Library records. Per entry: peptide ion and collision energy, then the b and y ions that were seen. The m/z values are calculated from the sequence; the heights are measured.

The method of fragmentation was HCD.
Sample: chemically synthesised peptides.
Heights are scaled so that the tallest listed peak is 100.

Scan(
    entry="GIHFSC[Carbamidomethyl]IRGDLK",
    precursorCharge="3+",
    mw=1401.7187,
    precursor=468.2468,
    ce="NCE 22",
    mz=np.array([147.113,171.113,260.197,308.172,431.234,432.245,455.240,474.750,486.248,542.272,548.284,572.272,616.814,628.814,948.493]),
    rel_int=np.array([6,2,46,10,1,1,2,4,1,1,24,100,21,8,1]),
    ann=["y1","b2","y2","b3","y7(2+)","y4","b4","y8(2+)","b8(2+)","b5","y9(2+)","b10(2+)","y10(2+)","b11(2+)","y8"]
)

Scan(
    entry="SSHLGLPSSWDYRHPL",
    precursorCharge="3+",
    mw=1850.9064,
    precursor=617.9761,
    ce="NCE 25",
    mz=np.array([175.071,229.155,312.130,343.193,346.690,425.214,482.236,493.746,522.315,537.262,595.320,629.304,685.378,685.846,714.357,743.857,770.899,779.405,800.405,812.387,839.428,866.437,986.484,1073.516,1160.548,1167.543]),
    rel_int=np.array([1,52,37,19,1,34,5,5,4,2,22,46,6,9,100,5,58,2,7,44,5,2,17,1,2,6]),
    ann=["b2","y2","b3","y5(2+)","b7(2+)","b4","b5","y7(2+)","y4","y8(2+)","b6","y10(2+)","y5","y11(2+)","y12(2+)","b13(2+)","y13(2+)","b8","y6","b14(2+)","y14(2+)","b9","y7","y8","y9","b11"]
)

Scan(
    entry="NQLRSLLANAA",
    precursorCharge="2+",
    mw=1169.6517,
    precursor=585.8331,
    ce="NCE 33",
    mz=np.array([161.092,243.109,275.135,346.172,356.193,356.709,413.251,448.769,505.791,512.294,541.309,599.326,712.410,815.473,825.494,896.531,928.557,1010.574,1081.611]),
    rel_int=np.array([32,23,11,5,5,13,24,15,13,8,33,9,48,5,76,100,13,52,3]),
    ann=["y2","b2","y3","y4","b3","b6(2+)","b7(2+)","b8(2+)","b9(2+)","b4","b10(2+)","b5","b6","y8","b7","b8","y9","b9","b10"]
)

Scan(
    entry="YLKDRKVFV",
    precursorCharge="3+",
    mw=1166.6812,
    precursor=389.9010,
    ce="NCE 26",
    mz=np.array([118.086,265.155,277.155,324.713,338.692,364.223,382.227,402.740,446.274,452.274,492.318,502.816,520.277,525.808,648.419,676.378,763.446,804.473,891.541,903.541]),
    rel_int=np.array([18,16,7,5,1,1,4,3,87,18,1,100,3,31,3,1,7,1,1,1]),
    ann=["y1","y2","b2","y5(2+)","b5(2+)","y3","y6(2+)","b6(2+)","y7(2+)","b7(2+)","y4","y8(2+)","b4","b8(2+)","y5","b5","y6","b6","y7","b7"]
)

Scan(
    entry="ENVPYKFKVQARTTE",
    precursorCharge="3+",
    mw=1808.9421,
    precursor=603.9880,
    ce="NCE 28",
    mz=np.array([148.060,244.093,249.108,343.161,353.180,402.714,440.214,466.762,506.257,540.296,553.306,577.294,685.875,705.353,734.401,783.936,804.421,831.952,840.957,878.441,932.516,1006.536,1079.584,1207.679,1370.743]),
    rel_int=np.array([1,31,1,7,1,2,1,1,1,2,1,5,6,9,100,11,6,1,2,1,2,1,3,1,1]),
    ann=["y1","b2","y2","b3","y6(2+)","y7(2+)","b4","y8(2+)","y4","y9(2+)","b9(2+)","y5","y11(2+)","y6","y12(2+)","y13(2+)","y7","b14(2+)","y14(2+)","b7","y8","b8","y9","y10","y11"]
)

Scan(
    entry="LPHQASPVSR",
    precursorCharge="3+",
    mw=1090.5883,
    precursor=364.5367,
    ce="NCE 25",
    mz=np.array([175.119,229.640,238.634,262.151,274.153,317.669,361.219,441.233,458.272,489.759,545.304,547.299,616.341,634.331,744.400]),
    rel_int=np.array([11,40,4,19,6,12,22,17,100,49,10,6,13,10,18]),
    ann=["y1","y4(2+)","b4(2+)","y2","b5(2+)","b6(2+)","y3","y8(2+)","y4","y9(2+)","y5","b5","y6","b6","y7"]
)

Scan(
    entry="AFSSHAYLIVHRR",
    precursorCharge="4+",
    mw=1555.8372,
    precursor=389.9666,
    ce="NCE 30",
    mz=np.array([175.119,219.113,234.643,284.177,340.719,388.896,397.261,417.907,446.918,468.279,478.793,495.941,514.312,567.347,582.841,626.357,669.873]),
    rel_int=np.array([28,6,2,5,2,72,10,20,39,7,37,8,100,6,32,25,23]),
    ann=["y1","b2","y3(2+)","y4(2+)","y5(2+)","y9(3+)","y6(2+)","y10(3+)","y11(3+)","y3","y7(2+)","y12(3+)","y8(2+)","y4","y9(2+)","y10(2+)","y11(2+)"]
)

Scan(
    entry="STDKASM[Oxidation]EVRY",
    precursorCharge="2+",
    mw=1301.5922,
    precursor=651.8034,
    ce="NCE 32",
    mz=np.array([189.087,338.182,437.251,500.250,503.246,557.763,800.361,871.398,999.493,1114.520]),
    rel_int=np.array([16,15,37,42,36,28,65,100,12,16]),
    ann=["b2","y2","y3","y8(2+)","b5","y9(2+)","y6","y7","y8","y9"]
)

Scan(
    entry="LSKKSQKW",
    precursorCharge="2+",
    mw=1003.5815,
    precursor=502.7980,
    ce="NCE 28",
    mz=np.array([201.123,205.097,333.192,400.753,402.740,446.256,548.283,672.404,676.378,800.499,804.473]),
    rel_int=np.array([9,28,9,100,25,47,12,11,21,22,21]),
    ann=["b2","y1","y2","b7(2+)","y6(2+)","y7(2+)","y4","b6","y5","b7","y6"]
)

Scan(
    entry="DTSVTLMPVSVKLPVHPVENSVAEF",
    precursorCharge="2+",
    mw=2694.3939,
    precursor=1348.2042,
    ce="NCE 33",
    mz=np.array([166.086,217.082,295.129,304.114,366.166,403.182,504.230,617.314,748.355,795.352,845.407,852.971,876.470,901.498,944.476,974.531,991.473,1015.553,1040.051,1072.575,1116.091,1128.532,1147.117,1165.625,1201.143,1265.665,1324.653,1371.755,1437.737,1565.832]),
    rel_int=np.array([3,15,3,21,3,32,100,92,38,2,3,5,4,4,3,30,39,4,9,6,8,21,7,5,6,7,28,14,5,3]),
    ann=["y1","b2","y2","b3","y3","b4","b5","b6","b7","y7","b8","b16(2+)","y16(2+)","b17(2+)","b9","y18(2+)","y9","b19(2+)","y19(2+)","b20(2+)","b21(2+)","y10","y21(2+)","b22(2+)","b23(2+)","b24(2+)","y12","b13","y13","y14"]
)

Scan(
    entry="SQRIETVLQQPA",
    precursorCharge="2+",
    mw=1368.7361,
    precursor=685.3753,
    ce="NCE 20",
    mz=np.array([187.108,216.098,315.166,372.199,407.725,443.225,464.267,485.283,528.296,556.309,592.325,614.326,640.852,655.377,715.373,756.425,814.442,885.468,927.526,1055.584,1154.653,1183.643]),
    rel_int=np.array([100,1,14,1,2,6,6,2,17,10,40,5,5,1,3,2,26,1,22,26,1,79]),
    ann=["y2","b2","y3","b3","b7(2+)","y4","b8(2+)","b4","b9(2+)","y5","b10(2+)","b5","b11(2+)","y6","b6","y7","b7","y8","b8","b9","y10","b10"]
)

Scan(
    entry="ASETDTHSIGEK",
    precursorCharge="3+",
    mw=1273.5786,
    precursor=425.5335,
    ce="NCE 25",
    mz=np.array([147.113,159.076,276.155,288.119,333.177,335.680,371.654,386.203,389.167,443.717,446.261,494.241,504.194,533.293,558.762,602.278,670.352,771.400,886.427,987.474,999.438]),
    rel_int=np.array([9,26,2,1,11,4,1,24,1,15,4,71,1,16,65,100,10,9,10,9,1]),
    ann=["y1","b2","y2","b3","y3","y6(2+)","b7(2+)","y7(2+)","b4","y8(2+)","y4","y9(2+)","b5","y5","y10(2+)","y11(2+)","y6","y7","y8","y9","b10"]
)

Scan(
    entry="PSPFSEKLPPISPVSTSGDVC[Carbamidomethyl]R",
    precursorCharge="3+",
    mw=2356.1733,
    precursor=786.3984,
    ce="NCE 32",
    mz=np.array([175.119,185.092,434.218,492.263,539.253,582.769,597.332,606.266,689.374,693.298,736.364,794.346,881.378,886.467,980.447,983.520,1077.499,1164.531,1193.656,1280.688,1374.668,1471.721]),
    rel_int=np.array([40,43,30,17,24,13,6,17,10,28,57,31,100,24,22,9,44,28,11,8,10,21]),
    ann=["y1","b2","y3","b9(2+)","y10(2+)","y11(2+)","b11(2+)","y5","b13(2+)","y6","y14(2+)","y7","y8","b8","y9","b9","y10","y11","b11","b12","y13","y14"]
)